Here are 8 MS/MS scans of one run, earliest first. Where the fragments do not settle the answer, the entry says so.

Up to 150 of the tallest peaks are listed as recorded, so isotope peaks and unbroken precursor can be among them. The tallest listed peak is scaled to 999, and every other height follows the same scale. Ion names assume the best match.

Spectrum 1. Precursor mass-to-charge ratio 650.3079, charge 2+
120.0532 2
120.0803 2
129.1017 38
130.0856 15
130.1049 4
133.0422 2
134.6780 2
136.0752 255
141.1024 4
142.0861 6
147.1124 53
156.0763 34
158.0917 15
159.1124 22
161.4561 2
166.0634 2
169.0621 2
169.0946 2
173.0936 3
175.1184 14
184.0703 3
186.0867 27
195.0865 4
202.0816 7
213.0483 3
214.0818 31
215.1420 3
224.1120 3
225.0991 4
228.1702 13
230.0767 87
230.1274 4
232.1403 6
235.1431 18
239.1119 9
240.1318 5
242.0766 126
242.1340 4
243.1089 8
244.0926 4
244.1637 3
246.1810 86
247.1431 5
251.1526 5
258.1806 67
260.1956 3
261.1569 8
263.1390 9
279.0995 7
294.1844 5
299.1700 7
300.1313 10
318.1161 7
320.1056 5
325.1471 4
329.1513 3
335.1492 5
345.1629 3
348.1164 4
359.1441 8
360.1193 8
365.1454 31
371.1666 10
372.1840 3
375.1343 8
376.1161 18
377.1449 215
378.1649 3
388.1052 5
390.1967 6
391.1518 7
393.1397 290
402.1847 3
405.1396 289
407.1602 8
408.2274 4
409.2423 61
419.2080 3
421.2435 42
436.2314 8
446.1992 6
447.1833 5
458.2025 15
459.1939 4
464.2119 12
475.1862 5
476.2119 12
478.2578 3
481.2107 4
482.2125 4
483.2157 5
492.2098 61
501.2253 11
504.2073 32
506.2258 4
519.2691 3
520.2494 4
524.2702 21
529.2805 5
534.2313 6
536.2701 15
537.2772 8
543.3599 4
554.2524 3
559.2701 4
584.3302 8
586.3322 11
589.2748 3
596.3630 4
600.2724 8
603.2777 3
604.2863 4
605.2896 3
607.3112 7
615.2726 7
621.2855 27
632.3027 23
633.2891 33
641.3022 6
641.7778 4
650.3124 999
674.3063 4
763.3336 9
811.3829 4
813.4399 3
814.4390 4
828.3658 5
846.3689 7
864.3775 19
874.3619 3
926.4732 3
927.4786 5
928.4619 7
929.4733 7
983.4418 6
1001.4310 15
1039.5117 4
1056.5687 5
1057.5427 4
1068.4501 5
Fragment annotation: 156.08 = y1 | 243.11 = y2 | 300.13 = y3 | 371.17 = y4 | 600.27 = y6 | 763.33 = y7 | 864.38 = y8 | 1001.43 = y9 | 501.23 = y9++ | 186.09 = b2 | 299.17 = b3 | 436.23 = b4 | 225.10 = y2-H2O | 481.21 = y5-H2O | 846.37 = y8-H2O | 169.06 = b2-NH3 | 419.21 = b4-NH3 | 519.27 = b5-H2O | 520.25 = b5-NH3 | 983.44 = b9-NH3 | 158.09 = a2 | 641.30 = prec-H2O++ | 136.08 = Imm-Y
Call: NAIHTYTQAGSH (95%)
Mass error: +0.7 ppm | Termini: one end was not made by the enzyme

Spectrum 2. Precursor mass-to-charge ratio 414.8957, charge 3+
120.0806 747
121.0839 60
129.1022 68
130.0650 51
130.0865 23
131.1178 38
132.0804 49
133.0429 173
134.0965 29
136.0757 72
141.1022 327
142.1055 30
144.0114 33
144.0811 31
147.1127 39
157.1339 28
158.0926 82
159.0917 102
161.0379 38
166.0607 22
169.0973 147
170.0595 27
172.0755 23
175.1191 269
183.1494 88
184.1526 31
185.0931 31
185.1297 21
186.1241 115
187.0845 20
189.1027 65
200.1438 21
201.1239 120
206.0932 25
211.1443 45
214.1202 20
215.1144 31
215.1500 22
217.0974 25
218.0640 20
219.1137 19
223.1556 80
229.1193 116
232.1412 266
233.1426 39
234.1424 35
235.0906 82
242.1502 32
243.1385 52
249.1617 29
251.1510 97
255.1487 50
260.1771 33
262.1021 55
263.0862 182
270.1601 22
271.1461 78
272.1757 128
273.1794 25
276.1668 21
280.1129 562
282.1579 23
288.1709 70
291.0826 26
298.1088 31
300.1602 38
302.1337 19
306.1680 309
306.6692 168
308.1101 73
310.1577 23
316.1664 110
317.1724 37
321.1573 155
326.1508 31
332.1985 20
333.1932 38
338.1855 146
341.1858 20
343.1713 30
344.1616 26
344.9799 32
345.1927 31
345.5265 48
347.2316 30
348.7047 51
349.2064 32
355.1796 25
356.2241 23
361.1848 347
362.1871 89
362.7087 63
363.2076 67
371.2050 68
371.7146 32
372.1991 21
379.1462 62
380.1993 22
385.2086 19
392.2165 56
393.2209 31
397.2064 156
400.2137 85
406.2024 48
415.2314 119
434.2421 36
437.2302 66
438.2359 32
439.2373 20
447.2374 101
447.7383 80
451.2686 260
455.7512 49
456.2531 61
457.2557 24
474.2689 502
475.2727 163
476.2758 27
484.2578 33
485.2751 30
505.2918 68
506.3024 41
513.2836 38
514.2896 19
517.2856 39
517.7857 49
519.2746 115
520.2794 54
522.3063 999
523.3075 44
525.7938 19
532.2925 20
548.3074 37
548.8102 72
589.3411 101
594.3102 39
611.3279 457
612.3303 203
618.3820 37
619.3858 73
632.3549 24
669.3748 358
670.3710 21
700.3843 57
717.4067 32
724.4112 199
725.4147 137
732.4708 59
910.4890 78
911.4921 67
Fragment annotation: 175.12 = y1 | 232.14 = y2 | 361.18 = y3 | 474.27 = y4 | 611.33 = y5 | 306.17 = y5++ | 724.41 = y6 | 362.71 = y6++ | 910.49 = y7 | 455.75 = y7++ | 548.31 = y8++ | 333.19 = b2 | 519.27 = b3 | 632.35 = b4 | 385.21 = b5++ | 158.09 = y1-NH3 | 215.11 = y2-NH3 | 343.17 = y3-H2O | 344.16 = y3-NH3 | 456.25 = y4-H2O | 447.24 = y7-NH3++ | 316.17 = b2-NH3 | 437.23 = internal WIH | 120.08 = Imm-F | 159.09 = Imm-W | 121.08 = Imm-F 13C | 233.14 = y2 13C | 306.67 = y5++ 13C | 317.17 = b2-NH3 13C | 362.19 = y3 13C | 438.24 = internal WIH 13C | 439.24 = internal WIH 13C2 | 447.74 = y7-NH3++ 13C | 457.26 = y4-H2O 13C | 475.27 = y4 13C | 476.28 = y4 13C2 | 520.28 = b3 13C | 612.33 = y5 13C | 725.41 = y6 13C | 911.49 = y7 13C
Call: FK[Carbamidomethyl]WIHIEGR (90%)
Mass error: -1.3 ppm

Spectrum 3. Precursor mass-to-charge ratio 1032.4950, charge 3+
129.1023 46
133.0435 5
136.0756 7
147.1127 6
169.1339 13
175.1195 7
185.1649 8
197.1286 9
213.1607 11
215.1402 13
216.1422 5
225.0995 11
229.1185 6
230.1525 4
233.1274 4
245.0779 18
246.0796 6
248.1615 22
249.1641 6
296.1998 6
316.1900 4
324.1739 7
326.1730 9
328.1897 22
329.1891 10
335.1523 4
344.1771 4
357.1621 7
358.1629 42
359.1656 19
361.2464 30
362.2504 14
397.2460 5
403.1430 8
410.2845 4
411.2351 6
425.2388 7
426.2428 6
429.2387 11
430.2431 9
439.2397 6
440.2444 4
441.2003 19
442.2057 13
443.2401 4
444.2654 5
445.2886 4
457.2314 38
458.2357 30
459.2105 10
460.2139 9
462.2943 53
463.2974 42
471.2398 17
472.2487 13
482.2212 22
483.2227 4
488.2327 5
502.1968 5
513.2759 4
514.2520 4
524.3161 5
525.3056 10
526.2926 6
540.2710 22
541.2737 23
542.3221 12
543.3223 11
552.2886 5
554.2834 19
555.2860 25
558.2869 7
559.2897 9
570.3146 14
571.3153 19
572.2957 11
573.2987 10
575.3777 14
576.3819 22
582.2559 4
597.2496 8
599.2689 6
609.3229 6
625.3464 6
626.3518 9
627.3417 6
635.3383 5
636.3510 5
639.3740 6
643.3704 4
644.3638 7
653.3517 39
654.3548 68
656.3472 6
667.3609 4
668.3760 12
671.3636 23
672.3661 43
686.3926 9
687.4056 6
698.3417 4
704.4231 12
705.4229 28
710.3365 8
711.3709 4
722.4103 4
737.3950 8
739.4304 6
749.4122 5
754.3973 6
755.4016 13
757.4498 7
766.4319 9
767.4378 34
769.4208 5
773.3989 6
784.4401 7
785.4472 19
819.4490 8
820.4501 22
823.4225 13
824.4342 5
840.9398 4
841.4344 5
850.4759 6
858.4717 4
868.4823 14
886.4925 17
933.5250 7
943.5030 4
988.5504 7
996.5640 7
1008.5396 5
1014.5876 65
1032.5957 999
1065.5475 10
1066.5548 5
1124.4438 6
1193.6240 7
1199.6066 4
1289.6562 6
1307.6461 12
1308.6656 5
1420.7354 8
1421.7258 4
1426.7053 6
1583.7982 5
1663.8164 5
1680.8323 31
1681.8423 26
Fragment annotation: 175.12 = y1 | 335.15 = y2 | 482.22 = y3 | 597.25 = y4 | 710.34 = y5 | 823.42 = y6 | 1008.54 = y7 | 1065.55 = y8 | 1193.62 = y9 | 1307.65 = y10 | 1420.74 = y11 | 1583.80 = y12 | 1680.83 = y13 | 840.94 = y13++ | 1289.66 = y10-H2O | 1663.82 = y13-NH3 | 133.04 = Imm-C(cam) | 136.08 = Imm-Y | 483.22 = y3 13C | 841.43 = y13++ 13C | 1066.55 = y8 13C | 1681.84 = y13 13C
Call: YKPVC[Carbamidomethyl]NQVEC[Carbamidomethyl]HPYLNQGK[Carbamidomethyl]LLDFC[Carbamidomethyl]R (40%)

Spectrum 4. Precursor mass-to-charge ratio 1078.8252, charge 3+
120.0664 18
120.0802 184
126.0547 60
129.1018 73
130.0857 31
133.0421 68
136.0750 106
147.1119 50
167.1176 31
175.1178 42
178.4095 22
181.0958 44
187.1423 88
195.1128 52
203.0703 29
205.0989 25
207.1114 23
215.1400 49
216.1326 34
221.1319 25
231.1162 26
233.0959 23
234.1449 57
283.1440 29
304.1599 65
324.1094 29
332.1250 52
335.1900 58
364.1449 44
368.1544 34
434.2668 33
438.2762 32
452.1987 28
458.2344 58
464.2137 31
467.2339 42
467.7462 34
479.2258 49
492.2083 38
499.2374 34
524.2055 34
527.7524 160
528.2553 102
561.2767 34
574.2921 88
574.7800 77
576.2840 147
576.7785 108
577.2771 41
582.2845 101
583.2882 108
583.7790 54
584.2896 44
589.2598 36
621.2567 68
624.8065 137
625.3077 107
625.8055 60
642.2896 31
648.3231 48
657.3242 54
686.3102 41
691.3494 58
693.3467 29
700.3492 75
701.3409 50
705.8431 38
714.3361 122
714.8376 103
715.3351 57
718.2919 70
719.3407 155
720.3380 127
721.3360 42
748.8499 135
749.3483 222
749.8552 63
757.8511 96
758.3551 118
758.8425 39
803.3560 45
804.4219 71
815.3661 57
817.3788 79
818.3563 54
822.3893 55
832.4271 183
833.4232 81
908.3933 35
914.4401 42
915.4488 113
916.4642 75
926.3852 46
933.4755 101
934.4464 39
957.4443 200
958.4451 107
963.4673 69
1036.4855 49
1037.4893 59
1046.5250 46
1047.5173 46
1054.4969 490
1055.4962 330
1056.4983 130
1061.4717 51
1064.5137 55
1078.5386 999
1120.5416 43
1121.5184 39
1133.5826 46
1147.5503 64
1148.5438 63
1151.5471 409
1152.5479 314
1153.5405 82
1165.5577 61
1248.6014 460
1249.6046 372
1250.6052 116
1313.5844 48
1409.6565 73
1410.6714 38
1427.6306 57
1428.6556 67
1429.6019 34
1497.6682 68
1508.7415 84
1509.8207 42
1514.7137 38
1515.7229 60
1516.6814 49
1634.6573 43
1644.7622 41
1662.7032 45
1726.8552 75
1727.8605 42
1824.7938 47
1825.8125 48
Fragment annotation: 147.11 = y1 | 234.14 = y2 | 335.19 = y3 | 434.27 = y4 | 700.35 = y6 | 957.44 = y8 | 479.23 = y8++ | 1054.50 = y9 | 527.75 = y9++ | 1151.55 = y10 | 576.28 = y10++ | 1248.60 = y11 | 624.81 = y11++ | 215.14 = b2 | 582.28 = b5 | 719.34 = b6 | 832.43 = b7 | 933.48 = b8 | 467.23 = b8++ | 1064.51 = b9 | 1165.56 = b10 | 583.29 = b10++ | 714.34 = b12++ | 1514.71 = b13 | 757.85 = b13++ | 1824.79 = b15 | 129.10 = y1-H2O | 130.09 = y1-NH3 | 216.13 = y2-H2O | 1036.49 = y9-H2O | 1037.49 = y9-NH3 | 701.34 = b6-H2O | 915.45 = b8-H2O | 458.23 = b8-H2O++ | 1046.53 = b9-H2O | 1147.55 = b10-H2O | 574.29 = b10-H2O++ | 1409.66 = b12-H2O | 748.85 = b13-H2O++ | 822.39 = b14-H2O++ | 187.14 = a2 | 691.35 = a6 | 167.12 = internal PP-CO | 195.11 = internal PP | 205.10 = internal TM-CO | 233.10 = internal TM | 368.15 = internal THE | 452.20 = internal C[Carbamidomethyl]PPP | 686.31 = internal PPPPC[Carbamidomethyl]H | 718.29 = internal PPPC[Carbamidomethyl]HE | 120.08 = Imm-F | 133.04 = Imm-C(cam) | 136.08 = Imm-Y | 528.26 = y9++ 13C | 625.31 = y11++ 13C | 625.81 = y11++ 13C2 | 714.84 = b12++ 13C | 715.34 = b12++ 13C2 | 720.34 = b6 13C | 721.34 = b6 13C2 | 749.35 = b13-H2O++ 13C | 749.86 = b13-H2O++ 13C2 | 758.36 = b13++ 13C | 833.42 = b7 13C | 958.45 = y8 13C | 1055.50 = y9 13C | 1056.50 = y9 13C2 | 1148.54 = b10-H2O 13C | 1152.55 = y10 13C | 1249.60 = y11 13C | 1250.61 = y11 13C2 | 1410.67 = b12-H2O 13C | 1515.72 = b13 13C | 1825.81 = b15 13C
Call: TLTHEHLTMTFDSFYC[Carbamidomethyl]PPPPC[Carbamidomethyl]HEVTSK via the M+2 peak (99%)

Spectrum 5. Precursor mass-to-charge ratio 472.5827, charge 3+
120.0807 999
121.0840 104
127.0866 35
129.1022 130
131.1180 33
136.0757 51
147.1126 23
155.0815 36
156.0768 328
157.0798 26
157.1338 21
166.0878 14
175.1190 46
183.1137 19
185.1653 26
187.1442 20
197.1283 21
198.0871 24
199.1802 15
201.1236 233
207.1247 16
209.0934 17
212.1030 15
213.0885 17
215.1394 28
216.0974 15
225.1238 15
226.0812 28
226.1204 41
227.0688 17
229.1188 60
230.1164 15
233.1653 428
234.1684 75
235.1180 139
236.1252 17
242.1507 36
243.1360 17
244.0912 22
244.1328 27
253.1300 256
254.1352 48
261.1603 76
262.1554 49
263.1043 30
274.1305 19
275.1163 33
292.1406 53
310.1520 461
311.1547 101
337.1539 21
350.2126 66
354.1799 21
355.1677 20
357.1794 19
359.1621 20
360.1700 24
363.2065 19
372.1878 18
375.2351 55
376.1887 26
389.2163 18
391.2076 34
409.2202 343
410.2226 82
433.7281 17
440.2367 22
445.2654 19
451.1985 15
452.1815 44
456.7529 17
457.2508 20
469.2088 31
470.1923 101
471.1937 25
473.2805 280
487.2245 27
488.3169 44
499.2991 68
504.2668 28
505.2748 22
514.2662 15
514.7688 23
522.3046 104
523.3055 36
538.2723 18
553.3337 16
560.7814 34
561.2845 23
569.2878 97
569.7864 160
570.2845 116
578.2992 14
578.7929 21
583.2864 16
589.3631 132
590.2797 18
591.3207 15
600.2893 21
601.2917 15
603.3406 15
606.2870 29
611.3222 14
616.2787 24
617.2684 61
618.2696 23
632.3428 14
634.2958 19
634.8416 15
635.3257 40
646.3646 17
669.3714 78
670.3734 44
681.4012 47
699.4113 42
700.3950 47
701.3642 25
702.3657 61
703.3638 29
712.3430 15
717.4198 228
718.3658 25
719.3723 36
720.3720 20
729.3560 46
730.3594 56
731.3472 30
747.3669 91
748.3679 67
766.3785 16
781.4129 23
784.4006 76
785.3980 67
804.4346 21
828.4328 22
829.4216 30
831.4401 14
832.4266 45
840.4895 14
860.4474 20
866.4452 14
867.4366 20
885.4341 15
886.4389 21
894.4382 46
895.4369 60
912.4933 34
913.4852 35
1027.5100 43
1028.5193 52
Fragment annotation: 156.08 = y1 | 253.13 = y2 | 310.15 = y3 | 409.22 = y4 | 522.30 = y5 | 669.37 = y6 | 784.40 = y7 | 912.49 = y8 | 456.75 = y8++ | 514.27 = y9++ | 578.30 = y10++ | 634.84 = y11++ | 261.16 = b2 | 389.22 = b3 | 632.34 = b5 | 747.37 = b6 | 894.44 = b7 | 504.27 = b8++ | 235.12 = y2-H2O | 292.14 = y3-H2O | 391.21 = y4-H2O | 569.29 = y10-H2O++ | 569.79 = y10-NH3++ | 372.19 = b3-NH3 | 487.22 = b4-NH3 | 729.36 = b6-H2O | 233.17 = a2 | 719.37 = a6 | 866.45 = a7 | 127.09 = internal GP-CO | 155.08 = internal GP | 216.10 = internal QD-CO | 242.15 = internal LQ | 244.09 = internal QD | 263.10 = internal DF | 357.18 = internal LQD | 376.19 = internal DFL | 120.08 = Imm-F | 121.08 = Imm-F 13C | 157.08 = y1 13C | 234.17 = a2 13C | 254.14 = y2 13C | 311.15 = y3 13C | 410.22 = y4 13C | 523.31 = y5 13C | 570.28 = y10-NH3++ 13C | 670.37 = y6 13C | 720.37 = a6 13C | 748.37 = b6 13C | 785.40 = y7 13C
Call: FLQDKDFLVGPH (99%)
Mass error: +1.2 ppm | Termini: one end was not made by the enzyme

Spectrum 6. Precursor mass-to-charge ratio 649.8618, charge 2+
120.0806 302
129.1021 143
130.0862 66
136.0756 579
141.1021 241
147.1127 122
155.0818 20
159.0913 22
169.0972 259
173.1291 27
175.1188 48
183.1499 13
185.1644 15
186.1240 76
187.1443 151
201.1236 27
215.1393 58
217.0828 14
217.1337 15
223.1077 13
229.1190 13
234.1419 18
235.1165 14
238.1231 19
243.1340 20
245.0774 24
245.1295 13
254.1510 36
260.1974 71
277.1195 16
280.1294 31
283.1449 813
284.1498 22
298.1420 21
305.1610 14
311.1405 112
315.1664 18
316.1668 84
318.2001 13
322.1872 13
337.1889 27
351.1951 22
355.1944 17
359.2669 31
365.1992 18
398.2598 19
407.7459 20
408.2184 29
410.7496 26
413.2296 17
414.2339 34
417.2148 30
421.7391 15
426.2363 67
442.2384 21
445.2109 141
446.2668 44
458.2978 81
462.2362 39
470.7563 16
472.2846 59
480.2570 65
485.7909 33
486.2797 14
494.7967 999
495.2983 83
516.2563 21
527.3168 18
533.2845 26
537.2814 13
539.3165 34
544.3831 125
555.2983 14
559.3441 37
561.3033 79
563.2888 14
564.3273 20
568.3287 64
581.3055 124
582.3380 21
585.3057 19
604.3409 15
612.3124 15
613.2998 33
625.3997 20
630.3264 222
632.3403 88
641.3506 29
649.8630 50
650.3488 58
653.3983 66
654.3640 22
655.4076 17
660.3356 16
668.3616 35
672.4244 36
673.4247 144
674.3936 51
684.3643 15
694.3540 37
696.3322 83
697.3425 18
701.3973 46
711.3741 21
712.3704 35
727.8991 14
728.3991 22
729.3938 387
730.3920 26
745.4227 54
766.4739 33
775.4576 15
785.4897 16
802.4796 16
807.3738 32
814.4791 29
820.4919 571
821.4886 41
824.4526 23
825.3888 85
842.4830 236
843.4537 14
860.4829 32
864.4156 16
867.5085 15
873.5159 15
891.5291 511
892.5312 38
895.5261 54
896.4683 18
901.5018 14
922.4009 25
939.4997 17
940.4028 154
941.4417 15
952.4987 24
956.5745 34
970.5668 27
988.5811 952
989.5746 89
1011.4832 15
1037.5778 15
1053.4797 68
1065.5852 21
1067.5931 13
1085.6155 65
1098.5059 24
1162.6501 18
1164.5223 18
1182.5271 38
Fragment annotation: 147.11 = y1 | 260.20 = y2 | 359.27 = y3 | 544.38 = y4 | 673.42 = y5 | 820.49 = y6 | 410.75 = y6++ | 891.53 = y7 | 446.27 = y7++ | 988.58 = y8 | 494.80 = y8++ | 568.33 = y9++ | 311.14 = b2 | 129.10 = y1-H2O | 130.09 = y1-NH3 | 655.41 = y5-H2O | 802.48 = y6-H2O | 873.52 = y7-H2O | 970.57 = y8-H2O | 485.79 = y8-H2O++ | 486.28 = y8-NH3++ | 283.14 = a2 | 641.35 = prec-NH3++ | 649.86 = prec++ | 141.10 = internal PA-CO | 169.10 = internal PA | 217.13 = internal FP-CO | 245.13 = internal FP | 277.12 = internal FE | 315.17 = internal EK[Carbamidomethyl] | 316.17 = internal FPA | 414.23 = internal EK[Carbamidomethyl]V | 445.21 = internal PAFE | 462.24 = internal FEK[Carbamidomethyl] | 527.32 = internal EK[Carbamidomethyl]VL | 561.30 = internal FEK[Carbamidomethyl]V | 630.33 = internal PAFEK[Carbamidomethyl] | 729.39 = internal PAFEK[Carbamidomethyl]V | 120.08 = Imm-F | 136.08 = Imm-Y | 284.15 = a2 13C | 495.30 = y8++ 13C | 730.39 = internal PAFEK[Carbamidomethyl]V 13C | 821.49 = y6 13C | 892.53 = y7 13C
Call: YFPAFEK[Carbamidomethyl]VLK (75%)

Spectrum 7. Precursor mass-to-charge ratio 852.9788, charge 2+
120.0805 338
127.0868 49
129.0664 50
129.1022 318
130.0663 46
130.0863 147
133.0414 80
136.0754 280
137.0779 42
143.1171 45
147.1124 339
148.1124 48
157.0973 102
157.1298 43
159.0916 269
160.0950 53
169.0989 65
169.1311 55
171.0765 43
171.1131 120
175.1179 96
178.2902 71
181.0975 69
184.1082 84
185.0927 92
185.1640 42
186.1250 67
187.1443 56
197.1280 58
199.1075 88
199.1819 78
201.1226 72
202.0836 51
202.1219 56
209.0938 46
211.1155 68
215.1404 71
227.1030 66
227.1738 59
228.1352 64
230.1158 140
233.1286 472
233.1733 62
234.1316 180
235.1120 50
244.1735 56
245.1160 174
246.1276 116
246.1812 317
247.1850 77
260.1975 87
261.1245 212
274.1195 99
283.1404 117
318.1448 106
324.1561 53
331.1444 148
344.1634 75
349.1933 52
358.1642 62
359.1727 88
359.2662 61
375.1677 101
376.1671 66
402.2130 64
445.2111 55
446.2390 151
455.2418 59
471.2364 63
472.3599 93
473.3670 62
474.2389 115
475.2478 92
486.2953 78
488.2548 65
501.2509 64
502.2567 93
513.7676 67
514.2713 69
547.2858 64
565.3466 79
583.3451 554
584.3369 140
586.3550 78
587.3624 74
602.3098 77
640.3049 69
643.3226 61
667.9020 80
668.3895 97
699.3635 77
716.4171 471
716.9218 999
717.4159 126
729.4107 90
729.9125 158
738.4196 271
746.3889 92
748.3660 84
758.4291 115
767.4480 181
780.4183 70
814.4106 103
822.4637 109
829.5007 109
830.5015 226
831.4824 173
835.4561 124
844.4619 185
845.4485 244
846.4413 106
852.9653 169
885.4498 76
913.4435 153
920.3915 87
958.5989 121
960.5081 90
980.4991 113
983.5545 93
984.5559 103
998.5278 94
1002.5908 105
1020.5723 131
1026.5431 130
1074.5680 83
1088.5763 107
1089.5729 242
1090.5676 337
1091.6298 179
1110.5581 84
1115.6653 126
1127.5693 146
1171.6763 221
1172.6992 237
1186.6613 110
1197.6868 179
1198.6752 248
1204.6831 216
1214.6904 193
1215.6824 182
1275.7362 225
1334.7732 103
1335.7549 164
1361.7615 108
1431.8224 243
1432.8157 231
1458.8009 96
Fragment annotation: 175.12 = y1 | 835.46 = y7 | 1020.57 = y8 | 1091.63 = y9 | 1204.68 = y10 | 1275.74 = y11 | 1431.82 = y13 | 716.42 = y13++ | 274.12 = b2 | 331.14 = b3 | 501.25 = b5 | 1002.59 = y8-H2O | 1074.57 = y9-NH3 | 133.04 = a1 | 246.13 = a2 | 844.46 = prec-NH3++ | 120.08 = Imm-F | 1432.82 = y13 13C
Call: C[Carbamidomethyl]LGVALAK[Carbamidomethyl]ELIFTGR (75%)

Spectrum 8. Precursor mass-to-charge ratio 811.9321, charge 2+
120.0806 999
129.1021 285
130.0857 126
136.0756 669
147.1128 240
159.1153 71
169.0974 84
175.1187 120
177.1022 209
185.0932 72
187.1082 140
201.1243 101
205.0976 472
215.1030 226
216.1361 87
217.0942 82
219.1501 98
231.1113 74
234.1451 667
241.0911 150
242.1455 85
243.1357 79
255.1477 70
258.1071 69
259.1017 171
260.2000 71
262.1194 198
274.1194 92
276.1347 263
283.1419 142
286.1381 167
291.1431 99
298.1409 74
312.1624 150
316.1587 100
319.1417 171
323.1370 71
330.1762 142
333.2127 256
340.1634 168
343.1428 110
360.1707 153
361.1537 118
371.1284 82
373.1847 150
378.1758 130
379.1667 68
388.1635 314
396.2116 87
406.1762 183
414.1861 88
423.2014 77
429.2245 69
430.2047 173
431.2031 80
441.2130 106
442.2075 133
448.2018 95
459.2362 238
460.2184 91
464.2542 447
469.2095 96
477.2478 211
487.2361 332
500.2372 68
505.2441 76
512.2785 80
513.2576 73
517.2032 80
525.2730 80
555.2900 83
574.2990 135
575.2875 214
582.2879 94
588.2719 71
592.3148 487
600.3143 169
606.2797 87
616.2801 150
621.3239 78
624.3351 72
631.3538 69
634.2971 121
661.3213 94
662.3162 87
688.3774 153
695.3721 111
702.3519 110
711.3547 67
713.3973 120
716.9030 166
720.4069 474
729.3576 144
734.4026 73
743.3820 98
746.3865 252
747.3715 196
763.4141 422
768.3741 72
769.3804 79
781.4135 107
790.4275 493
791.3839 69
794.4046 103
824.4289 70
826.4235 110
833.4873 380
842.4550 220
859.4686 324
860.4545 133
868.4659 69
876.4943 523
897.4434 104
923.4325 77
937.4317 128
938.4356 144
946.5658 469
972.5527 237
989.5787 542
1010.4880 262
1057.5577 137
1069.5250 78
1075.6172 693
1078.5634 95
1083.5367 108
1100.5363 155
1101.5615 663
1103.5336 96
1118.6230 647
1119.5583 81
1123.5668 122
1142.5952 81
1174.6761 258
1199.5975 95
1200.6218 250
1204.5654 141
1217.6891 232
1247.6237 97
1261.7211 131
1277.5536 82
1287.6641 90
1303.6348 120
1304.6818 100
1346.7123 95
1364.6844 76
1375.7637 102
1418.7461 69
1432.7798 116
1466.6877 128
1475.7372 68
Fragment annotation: 147.11 = y1 | 234.15 = y2 | 333.21 = y3 | 464.25 = y4 | 592.31 = y5 | 763.41 = y6 | 876.49 = y7 | 989.58 = y8 | 1118.62 = y9 | 1217.69 = y10 | 1418.75 = y13 | 205.10 = b2 | 262.12 = b3 | 319.14 = b4 | 406.18 = b5 | 505.24 = b6 | 747.37 = b8 | 860.45 = b9 | 695.37 = b13++ | 129.10 = y1-H2O | 130.09 = y1-NH3 | 216.14 = y2-H2O | 574.30 = y5-H2O | 575.29 = y5-NH3 | 746.39 = y6-NH3 | 859.47 = y7-NH3 | 972.55 = y8-NH3 | 388.16 = b5-H2O | 487.24 = b6-H2O | 616.28 = b7-H2O | 729.36 = b8-H2O | 842.46 = b9-H2O | 1142.60 = b11-NH3 | 177.10 = a2 | 291.14 = a4 | 378.18 = a5 | 477.25 = a6 | 169.10 = internal SV-H2O | 187.11 = internal SV | 243.14 = internal EL | 259.10 = internal GGGS | 120.08 = Imm-F
Call: FGGGSVELLK[Carbamyl]QMVSK (90%)
Mass error: -0.1 ppm

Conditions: The material is from Mus musculus. The study asks how amino acids regulate ammonia removal and shows that SIRT4 removes lysine carbamylation from ornithine transcarbamylase (OTC K307) to inactivate it. These two runs are carbamyl-lysine-enriched peptide analyses of mouse liver, used to screen for carbamylated proteins. The sample: material: liver; extract: carbamyl-lysine peptide immunoenrichment. Enzyme: trypsin. Precursors were fragmented using HCD; instrument: Orbitrap Fusion Lumos.